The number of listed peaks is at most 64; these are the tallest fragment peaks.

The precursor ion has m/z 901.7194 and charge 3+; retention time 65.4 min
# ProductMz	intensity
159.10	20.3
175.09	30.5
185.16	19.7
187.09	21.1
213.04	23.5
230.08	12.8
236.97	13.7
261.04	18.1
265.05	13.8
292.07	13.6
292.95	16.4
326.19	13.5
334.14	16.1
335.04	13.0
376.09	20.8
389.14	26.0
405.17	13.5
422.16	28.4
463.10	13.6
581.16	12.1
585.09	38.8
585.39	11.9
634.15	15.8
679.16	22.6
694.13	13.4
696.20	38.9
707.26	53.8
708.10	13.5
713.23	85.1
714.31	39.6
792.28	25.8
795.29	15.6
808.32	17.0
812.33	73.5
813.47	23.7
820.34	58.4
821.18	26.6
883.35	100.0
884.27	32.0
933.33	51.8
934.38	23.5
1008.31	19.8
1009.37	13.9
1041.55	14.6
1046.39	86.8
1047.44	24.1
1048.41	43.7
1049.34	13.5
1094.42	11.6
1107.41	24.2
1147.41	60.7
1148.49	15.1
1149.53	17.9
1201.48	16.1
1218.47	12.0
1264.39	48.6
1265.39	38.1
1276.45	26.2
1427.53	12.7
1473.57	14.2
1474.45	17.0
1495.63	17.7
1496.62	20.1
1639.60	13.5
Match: GND[Dehydrated]DHWIIDTDYETYAVQYSC[Carbamidomethyl]R
Estimated probability: 45%
Competing matches: GNDD[Dehydrated]HWIIDTDYETYAVQYSC[Carbamidomethyl]R 40%; something unlisted 15%
Fragment annotation for the leading candidate: 159.10 [imm W] | 175.09 [y1] | 261.04 [b5^2] | 335.04 [y2] | 405.17 [y3-NH3] | 422.16 [y3] | 585.09 [y4] | 679.16 [a6] | 696.20 [y5-NH3] | 707.26 [b6] | 708.10 [b6 13C] | 713.23 [y5] | 792.28 [a7] | 795.29 [y6-NH3] | 812.33 [y6] | 813.47 [y6 13C] | 820.34 [b7] | 821.18 [b7 13C] | 883.35 [y7] | 884.27 [y7 13C] | 933.33 [b8] | 934.38 [b8 13C] | 1046.39 [y8] | 1047.44 [y8 13C] | 1048.41 [b9] | 1049.34 [b9 13C] | 1147.41 [y9] | 1148.49 [y9 13C] | 1149.53 [b10] | 1218.47 [y19^2] | 1264.39 [b11] | 1265.39 [b11 13C] | 1276.45 [y10] | 1427.53 [b12] | 1639.60 [b14-H2O]

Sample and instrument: Proteolysis was carried out with trypsin. MS/MS fragmentation: HCD. Fragment tolerance: 0.5 m/z.